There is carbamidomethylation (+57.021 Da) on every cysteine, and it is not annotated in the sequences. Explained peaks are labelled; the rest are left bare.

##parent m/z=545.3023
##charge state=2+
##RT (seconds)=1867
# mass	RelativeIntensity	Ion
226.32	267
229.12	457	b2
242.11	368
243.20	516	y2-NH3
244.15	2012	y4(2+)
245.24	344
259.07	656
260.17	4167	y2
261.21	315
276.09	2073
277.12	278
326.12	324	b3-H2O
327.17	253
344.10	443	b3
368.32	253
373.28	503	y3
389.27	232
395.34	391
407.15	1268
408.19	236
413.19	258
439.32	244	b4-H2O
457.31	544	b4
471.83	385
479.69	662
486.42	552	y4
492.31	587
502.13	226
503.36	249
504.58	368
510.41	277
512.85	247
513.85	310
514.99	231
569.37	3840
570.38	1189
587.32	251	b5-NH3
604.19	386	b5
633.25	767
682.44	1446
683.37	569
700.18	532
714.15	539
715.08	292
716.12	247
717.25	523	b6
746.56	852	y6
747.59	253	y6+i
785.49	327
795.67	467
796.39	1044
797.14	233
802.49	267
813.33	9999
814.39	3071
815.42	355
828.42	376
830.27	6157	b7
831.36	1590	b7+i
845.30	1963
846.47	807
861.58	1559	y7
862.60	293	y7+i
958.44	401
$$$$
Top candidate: NNDIM[Oxidation]LIKL
Estimated confidence: 99%
Other possibilities: -
Modified residues: oxidation on M5
Elemental formula: C47H84N12O15S
Theoretical neutral mass: 1088.5900 Da
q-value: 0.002
Neutral mass: 1088.590 Da

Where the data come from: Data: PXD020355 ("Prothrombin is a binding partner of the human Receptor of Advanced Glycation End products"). Taxon: Homo sapiens. Sample conditions: material: plasma; extract: pull-down eluate, SDS-PAGE gel band, trypsin and chymotrypsin in-gel digest; fraction: gel spot 35. Digestion enzyme: chymotrypsin. Spectra were acquired by CID fragmentation; the instrument was LTQ Orbitrap. Expect fragment mass errors of up to 0.5 m/z.